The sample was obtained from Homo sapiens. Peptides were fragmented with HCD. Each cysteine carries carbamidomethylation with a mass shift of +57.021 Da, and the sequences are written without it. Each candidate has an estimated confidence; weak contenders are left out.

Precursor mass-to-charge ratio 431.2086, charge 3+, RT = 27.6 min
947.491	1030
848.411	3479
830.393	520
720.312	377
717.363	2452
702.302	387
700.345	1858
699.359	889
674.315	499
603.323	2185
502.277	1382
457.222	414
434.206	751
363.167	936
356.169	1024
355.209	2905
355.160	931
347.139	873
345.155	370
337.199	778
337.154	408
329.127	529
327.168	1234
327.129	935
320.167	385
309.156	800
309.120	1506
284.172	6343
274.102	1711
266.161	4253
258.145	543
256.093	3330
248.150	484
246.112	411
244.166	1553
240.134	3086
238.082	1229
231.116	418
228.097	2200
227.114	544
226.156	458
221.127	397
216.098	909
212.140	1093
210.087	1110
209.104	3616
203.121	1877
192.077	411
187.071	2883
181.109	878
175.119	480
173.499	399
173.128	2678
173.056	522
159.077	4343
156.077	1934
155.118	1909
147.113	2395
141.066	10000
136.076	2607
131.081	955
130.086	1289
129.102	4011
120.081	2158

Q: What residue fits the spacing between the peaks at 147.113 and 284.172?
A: The step is 137.059; histidine (H) has residue mass 137.059 and matches it.

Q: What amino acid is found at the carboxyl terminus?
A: That is lysine (K).

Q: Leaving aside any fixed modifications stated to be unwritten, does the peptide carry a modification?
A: Nope.

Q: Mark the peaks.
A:
147.113 → y1
284.172 → y2
355.209 → y3
502.277 → y4
603.323 → y5
717.363 → y6
848.411 → y7
947.491 → y8
187.071 → b2
129.102 → y1-H2O
130.086 → y1-NH3
266.161 → y2-H2O
337.199 → y3-H2O
699.359 → y6-H2O
700.345 → y6-NH3
830.393 → y7-H2O
327.129 → b4-H2O
159.077 → a2
216.098 → a3
240.134 → int(GTV-H2O)
256.093 → int(DGT-H2O)
258.145 → int(GTV)
274.102 → int(DGT)
329.127 → int(MNT-H2O)
345.155 → int(NTF-H2O)
347.139 → int(MNT)
356.169 → int(FAH)
363.167 → int(NTF)
434.206 → int(NTFA)
457.222 → int(TFAH)
120.081 → immonium F

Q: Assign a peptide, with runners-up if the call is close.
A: ADGTVMNTFAHK
Certainty: 0.99

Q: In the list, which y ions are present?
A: y1, y2, y3, y4, y5, y6, y7 and y8.

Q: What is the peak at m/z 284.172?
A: The peak at m/z 284.172 is y2: the last 2 residues (HK), charge 1+.

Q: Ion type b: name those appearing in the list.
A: b2.